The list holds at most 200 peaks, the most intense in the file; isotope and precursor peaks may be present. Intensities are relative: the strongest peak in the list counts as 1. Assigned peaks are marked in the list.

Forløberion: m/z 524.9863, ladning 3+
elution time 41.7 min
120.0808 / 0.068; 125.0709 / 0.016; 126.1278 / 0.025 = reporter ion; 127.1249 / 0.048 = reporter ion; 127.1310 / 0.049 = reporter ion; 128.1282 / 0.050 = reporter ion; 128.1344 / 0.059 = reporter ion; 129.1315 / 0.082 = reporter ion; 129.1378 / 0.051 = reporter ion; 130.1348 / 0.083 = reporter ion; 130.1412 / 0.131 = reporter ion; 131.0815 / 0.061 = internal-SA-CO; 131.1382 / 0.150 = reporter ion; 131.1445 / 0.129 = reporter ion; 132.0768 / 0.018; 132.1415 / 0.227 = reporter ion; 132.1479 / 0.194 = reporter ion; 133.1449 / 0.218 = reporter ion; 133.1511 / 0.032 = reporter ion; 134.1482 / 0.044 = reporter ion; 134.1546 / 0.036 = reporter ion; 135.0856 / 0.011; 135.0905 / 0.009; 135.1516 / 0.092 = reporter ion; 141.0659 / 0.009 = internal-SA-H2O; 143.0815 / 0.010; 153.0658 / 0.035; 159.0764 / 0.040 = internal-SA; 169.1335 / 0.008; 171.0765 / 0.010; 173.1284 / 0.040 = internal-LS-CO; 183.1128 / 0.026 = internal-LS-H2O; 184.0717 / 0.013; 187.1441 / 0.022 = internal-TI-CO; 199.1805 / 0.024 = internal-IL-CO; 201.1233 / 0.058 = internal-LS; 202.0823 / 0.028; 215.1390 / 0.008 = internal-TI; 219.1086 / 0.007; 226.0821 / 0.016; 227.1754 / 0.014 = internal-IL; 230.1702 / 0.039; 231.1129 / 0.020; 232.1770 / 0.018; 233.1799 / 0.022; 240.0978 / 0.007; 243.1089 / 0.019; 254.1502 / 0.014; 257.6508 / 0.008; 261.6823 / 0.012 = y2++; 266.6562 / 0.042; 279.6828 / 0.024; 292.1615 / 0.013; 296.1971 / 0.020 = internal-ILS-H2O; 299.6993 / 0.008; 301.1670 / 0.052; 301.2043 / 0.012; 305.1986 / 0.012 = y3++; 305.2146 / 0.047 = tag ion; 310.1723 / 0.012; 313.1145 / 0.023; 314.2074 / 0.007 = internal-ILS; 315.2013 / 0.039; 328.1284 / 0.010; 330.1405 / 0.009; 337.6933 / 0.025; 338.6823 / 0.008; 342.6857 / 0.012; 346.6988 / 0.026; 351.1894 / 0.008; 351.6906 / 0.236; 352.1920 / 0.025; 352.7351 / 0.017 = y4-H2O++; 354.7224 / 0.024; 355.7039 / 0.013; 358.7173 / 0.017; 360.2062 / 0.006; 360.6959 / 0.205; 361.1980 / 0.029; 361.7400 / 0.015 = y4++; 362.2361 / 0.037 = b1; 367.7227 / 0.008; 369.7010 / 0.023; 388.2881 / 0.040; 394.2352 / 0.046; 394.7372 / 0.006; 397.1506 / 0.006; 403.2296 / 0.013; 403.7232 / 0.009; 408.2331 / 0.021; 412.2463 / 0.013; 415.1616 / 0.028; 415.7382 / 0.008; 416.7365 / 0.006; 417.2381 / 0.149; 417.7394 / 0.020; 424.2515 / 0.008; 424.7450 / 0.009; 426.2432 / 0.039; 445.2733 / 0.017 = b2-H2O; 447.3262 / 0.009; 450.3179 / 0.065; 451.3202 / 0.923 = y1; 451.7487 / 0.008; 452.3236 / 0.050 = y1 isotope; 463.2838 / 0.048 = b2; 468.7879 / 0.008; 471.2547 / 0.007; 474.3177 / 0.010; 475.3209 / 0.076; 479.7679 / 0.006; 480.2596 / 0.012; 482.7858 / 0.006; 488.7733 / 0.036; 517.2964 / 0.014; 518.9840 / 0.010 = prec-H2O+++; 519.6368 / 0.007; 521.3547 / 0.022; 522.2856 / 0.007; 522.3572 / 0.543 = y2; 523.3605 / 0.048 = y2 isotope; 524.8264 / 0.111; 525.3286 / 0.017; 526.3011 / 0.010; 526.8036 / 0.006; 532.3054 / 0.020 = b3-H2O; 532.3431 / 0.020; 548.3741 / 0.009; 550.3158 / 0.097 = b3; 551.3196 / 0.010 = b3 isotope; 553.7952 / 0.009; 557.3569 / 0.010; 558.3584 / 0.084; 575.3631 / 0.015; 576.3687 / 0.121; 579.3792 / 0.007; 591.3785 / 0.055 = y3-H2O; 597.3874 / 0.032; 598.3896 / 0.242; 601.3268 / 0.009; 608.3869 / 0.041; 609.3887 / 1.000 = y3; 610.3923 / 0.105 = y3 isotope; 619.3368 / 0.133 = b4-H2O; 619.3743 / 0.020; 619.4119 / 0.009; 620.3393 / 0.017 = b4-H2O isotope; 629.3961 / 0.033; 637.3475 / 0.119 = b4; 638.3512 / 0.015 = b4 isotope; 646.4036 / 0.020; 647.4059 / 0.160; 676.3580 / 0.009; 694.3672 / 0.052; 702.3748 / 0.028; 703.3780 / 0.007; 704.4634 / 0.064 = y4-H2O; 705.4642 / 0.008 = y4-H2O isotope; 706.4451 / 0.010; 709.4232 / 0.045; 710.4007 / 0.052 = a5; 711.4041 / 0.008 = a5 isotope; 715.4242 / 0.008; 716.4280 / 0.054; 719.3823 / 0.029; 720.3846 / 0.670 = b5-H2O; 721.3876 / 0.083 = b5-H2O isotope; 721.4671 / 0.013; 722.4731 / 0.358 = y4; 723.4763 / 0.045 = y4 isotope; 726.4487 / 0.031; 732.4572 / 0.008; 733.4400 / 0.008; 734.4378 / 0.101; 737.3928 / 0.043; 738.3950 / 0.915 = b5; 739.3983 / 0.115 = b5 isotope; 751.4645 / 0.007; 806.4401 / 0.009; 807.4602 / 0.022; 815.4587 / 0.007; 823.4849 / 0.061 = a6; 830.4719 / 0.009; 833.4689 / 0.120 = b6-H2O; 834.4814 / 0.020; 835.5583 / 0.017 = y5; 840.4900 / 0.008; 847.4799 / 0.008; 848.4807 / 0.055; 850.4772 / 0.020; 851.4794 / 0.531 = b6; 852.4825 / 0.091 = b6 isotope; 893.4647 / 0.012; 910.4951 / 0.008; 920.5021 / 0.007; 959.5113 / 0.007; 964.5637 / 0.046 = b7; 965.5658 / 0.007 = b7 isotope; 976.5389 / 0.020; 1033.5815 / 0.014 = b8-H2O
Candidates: {"[TMTpro]-GTSSTILSAK[TMTpro]": "99%"}
PTMs: a TMTpro tag on the N-terminus and a TMTpro tag on K10; Monoisotopic mass: 1571.9380 Da; Error: -0.6 ppm; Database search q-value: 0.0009; From protein: Large ribosomal subunit protein mL37 (Mrpl37, Q921S7); Organism: Mus musculus; Neutral mass: 1571.937 Da
Probably mixed in: [TMTpro]-GLTASNQFK[TMTpro]/3 at m/z 525.31, with 475.32 b2; 576.37 b3; 598.39 y2; 647.41 b4; 726.45 y3; 734.44 b5; 840.49 y4; 848.48 b6; 976.54 b7

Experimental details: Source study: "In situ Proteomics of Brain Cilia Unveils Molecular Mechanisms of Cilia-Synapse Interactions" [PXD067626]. The origin of the sample is Mus musculus. Proteins were subjected to digestion with trypsin. The method of fragmentation was HCD.